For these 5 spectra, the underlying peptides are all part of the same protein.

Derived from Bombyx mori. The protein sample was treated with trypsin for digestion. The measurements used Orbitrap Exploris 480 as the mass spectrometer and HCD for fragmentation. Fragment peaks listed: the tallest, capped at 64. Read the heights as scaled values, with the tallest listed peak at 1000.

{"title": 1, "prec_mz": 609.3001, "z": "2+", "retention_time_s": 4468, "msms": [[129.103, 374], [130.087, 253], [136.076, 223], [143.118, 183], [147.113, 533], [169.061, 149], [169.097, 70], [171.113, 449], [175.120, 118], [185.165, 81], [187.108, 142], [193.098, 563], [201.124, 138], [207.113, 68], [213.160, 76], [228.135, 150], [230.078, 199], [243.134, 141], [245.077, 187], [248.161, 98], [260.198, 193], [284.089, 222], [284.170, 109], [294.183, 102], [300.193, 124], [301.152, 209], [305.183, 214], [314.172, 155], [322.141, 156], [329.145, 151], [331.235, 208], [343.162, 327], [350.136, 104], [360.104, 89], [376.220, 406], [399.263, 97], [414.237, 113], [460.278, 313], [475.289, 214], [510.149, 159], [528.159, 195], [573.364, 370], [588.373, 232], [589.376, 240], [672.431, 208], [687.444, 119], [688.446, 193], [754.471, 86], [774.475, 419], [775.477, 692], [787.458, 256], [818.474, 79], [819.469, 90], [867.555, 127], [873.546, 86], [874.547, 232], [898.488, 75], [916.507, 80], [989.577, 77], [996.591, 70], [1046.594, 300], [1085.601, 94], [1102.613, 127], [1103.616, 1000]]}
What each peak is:
147.11,y1
260.20,y2
331.24,y3
460.28,y4
573.36,y5
672.43,y6
787.46,y7
916.51,y8
129.10,y1-H2O
130.09,y1-NH3
898.49,y8-H2O
169.06,b2-H2O
284.09,b3-H2O
528.16,b5-H2O
314.17,int. IEA
360.10,int. DED
Shortlist:
#1 EGDEDVIEALK (0.99)
Probably co-isolated: IGGDVSVLVAGTK, charge 2, m/z 608.35; its peaks: b2 171.11, b3 228.14, y2 248.16, y3 305.18, b4 343.16, y4 376.22, y5 475.29, y6 588.37, y7 687.44, y8 774.48, y9 873.55, y12 1102.61

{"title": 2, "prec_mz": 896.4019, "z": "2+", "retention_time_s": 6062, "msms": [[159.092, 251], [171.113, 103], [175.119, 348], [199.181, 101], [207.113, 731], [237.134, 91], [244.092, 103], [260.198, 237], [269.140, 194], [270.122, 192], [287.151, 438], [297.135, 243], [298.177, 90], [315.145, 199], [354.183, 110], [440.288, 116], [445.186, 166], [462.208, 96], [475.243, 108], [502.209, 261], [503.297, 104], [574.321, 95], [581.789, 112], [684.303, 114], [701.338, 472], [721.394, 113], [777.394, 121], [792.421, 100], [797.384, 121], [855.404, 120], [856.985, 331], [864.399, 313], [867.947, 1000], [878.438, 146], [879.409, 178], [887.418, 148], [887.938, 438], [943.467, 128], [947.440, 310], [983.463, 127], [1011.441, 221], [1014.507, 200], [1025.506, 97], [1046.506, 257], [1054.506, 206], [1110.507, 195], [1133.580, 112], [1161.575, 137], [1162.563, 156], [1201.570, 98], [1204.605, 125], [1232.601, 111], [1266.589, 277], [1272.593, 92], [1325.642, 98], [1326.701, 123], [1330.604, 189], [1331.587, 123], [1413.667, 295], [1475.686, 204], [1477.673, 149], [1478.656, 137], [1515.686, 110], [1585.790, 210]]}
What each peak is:
175.12,y1
475.24,y3
701.34,y5
864.40,y6
1011.44,y7
1110.51,y8
1330.60,y10
1477.67,y11
315.15,b2
462.21,b3
684.30,y5-NH3
947.44,y7-CH4SO
1046.51,y8-CH4SO
1266.59,y10-CH4SO
1413.67,y11-CH4SO
297.14,b2-H2O
445.19,b3-NH3
502.21,b4-NH3
287.15,a2
159.09,immonium W
Shortlist:
#1 QWFGYVM(ox)YPENWR (0.99)

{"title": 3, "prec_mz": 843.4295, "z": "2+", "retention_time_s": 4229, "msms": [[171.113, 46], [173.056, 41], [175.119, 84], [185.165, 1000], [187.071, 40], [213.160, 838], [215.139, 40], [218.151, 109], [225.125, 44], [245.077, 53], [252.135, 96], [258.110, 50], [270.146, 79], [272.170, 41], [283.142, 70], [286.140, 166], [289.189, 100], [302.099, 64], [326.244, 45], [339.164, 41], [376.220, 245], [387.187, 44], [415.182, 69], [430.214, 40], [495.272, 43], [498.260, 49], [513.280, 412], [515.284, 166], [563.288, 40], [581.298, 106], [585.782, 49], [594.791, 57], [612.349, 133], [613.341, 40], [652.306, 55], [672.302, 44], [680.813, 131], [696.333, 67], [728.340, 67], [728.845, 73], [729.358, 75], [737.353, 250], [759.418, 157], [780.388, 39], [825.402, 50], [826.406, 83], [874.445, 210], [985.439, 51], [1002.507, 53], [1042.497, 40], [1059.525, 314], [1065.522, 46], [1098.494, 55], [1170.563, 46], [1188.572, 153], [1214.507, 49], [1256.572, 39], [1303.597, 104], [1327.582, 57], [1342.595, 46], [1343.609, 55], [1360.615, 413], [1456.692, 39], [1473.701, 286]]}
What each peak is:
218.15,y2
289.19,y3
376.22,y4
513.28,y5
612.35,y6
759.42,y7
874.45,y8
1002.51,y9
1059.53,y10
1188.57,y11
594.79,y11^2
1303.60,y12
652.31,y12^2
1360.62,y13
680.81,y13^2
1473.70,y14
737.35,y14^2
213.16,b2
326.24,b3
495.27,y5-H2O
1042.50,y10-NH3
1170.56,y11-H2O
585.78,y11-H2O^2
1342.60,y13-H2O
672.30,y13-NH3^2
728.85,y14-NH3^2
185.17,a2
171.11,int. LG
173.06,int. GD
187.07,int. EG
245.08,int. DE
286.14,int. LGD
302.10,int. GDE
415.18,int. LGDE
1343.61,y13-H2O iso1
Shortlist:
#1 LVLGDEGQDFVHSAAK (0.99)

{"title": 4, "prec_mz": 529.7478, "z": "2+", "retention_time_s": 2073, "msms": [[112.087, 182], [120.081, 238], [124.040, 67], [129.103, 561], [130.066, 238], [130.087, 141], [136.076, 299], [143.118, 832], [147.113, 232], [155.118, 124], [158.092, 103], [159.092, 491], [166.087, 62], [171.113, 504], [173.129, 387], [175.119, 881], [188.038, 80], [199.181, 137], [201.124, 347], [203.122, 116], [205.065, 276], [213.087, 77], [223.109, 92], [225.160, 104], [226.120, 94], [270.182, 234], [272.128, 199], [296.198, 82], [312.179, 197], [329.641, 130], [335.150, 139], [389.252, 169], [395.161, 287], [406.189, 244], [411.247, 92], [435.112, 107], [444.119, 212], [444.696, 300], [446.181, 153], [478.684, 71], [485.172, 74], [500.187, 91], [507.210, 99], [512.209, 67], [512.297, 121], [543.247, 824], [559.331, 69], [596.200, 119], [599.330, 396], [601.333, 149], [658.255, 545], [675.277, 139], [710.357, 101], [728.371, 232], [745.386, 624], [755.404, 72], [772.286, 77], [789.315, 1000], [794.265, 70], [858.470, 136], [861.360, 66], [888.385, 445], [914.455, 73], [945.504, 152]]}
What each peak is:
175.12,y1
335.15,y2
406.19,y3
543.25,y4
272.13,y4^2
329.64,y5^2
789.32,y6
395.16,y6^2
888.39,y7
444.70,y7^2
171.11,b2
270.18,b3
158.09,y1-NH3
772.29,y6-NH3
143.12,a2
112.09,immonium R-NH3
Shortlist:
#1 GLVMDHAC(cam)R (0.99)
Probably co-isolated: KC(cam)EQEWESTVHR, charge 3, m/z 530.25; its peaks: y2 312.18, y3 411.25, y4 512.30, y5 599.33, b5 675.28, y6 728.37, b6 861.36, y7 914.46

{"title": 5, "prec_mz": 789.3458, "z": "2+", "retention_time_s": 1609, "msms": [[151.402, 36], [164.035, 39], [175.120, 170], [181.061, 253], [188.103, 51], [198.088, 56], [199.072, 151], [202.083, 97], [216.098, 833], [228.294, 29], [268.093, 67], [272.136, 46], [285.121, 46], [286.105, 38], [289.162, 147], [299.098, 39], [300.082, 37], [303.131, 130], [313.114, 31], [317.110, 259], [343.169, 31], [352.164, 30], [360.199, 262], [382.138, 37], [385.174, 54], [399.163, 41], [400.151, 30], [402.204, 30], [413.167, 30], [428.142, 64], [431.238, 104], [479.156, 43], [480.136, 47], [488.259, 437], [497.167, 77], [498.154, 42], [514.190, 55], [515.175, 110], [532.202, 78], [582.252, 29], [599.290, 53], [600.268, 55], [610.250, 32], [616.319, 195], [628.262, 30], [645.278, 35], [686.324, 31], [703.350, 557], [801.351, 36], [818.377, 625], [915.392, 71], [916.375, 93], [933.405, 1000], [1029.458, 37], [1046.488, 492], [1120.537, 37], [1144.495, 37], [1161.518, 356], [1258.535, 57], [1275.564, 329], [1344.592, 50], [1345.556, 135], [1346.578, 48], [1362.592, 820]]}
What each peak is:
175.12,y1
289.16,y2
360.20,y3
431.24,y4
488.26,y5
616.32,y6
703.35,y7
818.38,y8
933.41,y9
1046.49,y10
1161.52,y11
1275.56,y12
1362.59,y13
216.10,b2
303.13,b3
532.20,b5
272.14,y2-NH3
599.29,y6-NH3
686.32,y7-NH3
801.35,y8-NH3
915.39,y9-H2O
916.38,y9-NH3
1029.46,y10-NH3
1144.50,y11-NH3
1258.54,y12-NH3
1344.59,y13-H2O
1345.56,y13-NH3
198.09,b2-H2O
199.07,b2-NH3
285.12,b3-H2O
286.11,b3-NH3
399.16,b4-H2O
400.15,b4-NH3
514.19,b5-H2O
515.18,b5-NH3
628.26,b6-NH3
188.10,a2
202.08,int. SN
299.10,int. SND-H2O
317.11,int. SND
Shortlist:
#1 SQSNDLDDSQGAANR (0.99)

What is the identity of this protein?
Aminopeptidase N-11 (101737010, I3VR82).

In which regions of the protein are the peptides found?
QWFGYVMYPENWR (377-389), LVLGDEGQDFVHSAAK (480-495), GLVMDHACR (752-760), EGDEDVIEALK (802-812), SQSNDLDDSQGAANR (924-938).

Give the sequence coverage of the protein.
A total of 64 of 987 residues (6%).